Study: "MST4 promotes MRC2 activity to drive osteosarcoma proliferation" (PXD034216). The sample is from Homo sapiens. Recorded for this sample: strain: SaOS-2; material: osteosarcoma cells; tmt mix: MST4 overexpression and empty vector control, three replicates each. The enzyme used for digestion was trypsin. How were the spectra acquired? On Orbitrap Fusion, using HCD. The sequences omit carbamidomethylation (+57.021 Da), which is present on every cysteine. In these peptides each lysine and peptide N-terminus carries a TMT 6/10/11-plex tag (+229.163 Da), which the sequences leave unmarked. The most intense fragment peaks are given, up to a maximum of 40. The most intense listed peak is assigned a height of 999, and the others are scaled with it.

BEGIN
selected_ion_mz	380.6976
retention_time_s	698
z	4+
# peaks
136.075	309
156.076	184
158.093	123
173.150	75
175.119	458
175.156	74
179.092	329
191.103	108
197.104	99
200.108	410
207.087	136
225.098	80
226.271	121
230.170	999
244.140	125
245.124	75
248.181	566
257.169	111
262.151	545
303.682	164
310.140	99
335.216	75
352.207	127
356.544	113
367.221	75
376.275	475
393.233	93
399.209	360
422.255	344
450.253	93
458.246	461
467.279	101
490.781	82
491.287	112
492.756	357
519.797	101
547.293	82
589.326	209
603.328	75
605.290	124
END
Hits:
- YGRPPDS(-h2o)HHSR (fairly high)
Elemental formula: C63[13C]4H99N22[15N]O18
Theoretical neutral mass: 1518.7643 Da
Mass error: -2.0 ppm
Matched intensity: 72%
Cleavages seen: 9 of 10
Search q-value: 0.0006
Species: Homo sapiens
Order taken from the database: P5-D6
Marked peaks: 136.075 immonium Y, 158.093 y1-NH3, 175.119 y1, 179.092 int S(-h2o)H-CO, 191.103 y3-H2O 2+, 197.104 int HS-CO, 200.108 y3 2+, 207.087 int S(-h2o)H, 225.098 int HS, 230.170 intact tag, 244.140 y2-H2O, 245.124 y2-NH3, 262.151 y2, 303.682 b3 2+, 310.140 int PPD, 352.207 b4 2+, 393.233 b1, 399.209 y3, 422.255 a2, 450.253 b2, 458.246 b6 2+, 492.756 b7 2+, 589.326 b3-NH3, 605.290 y5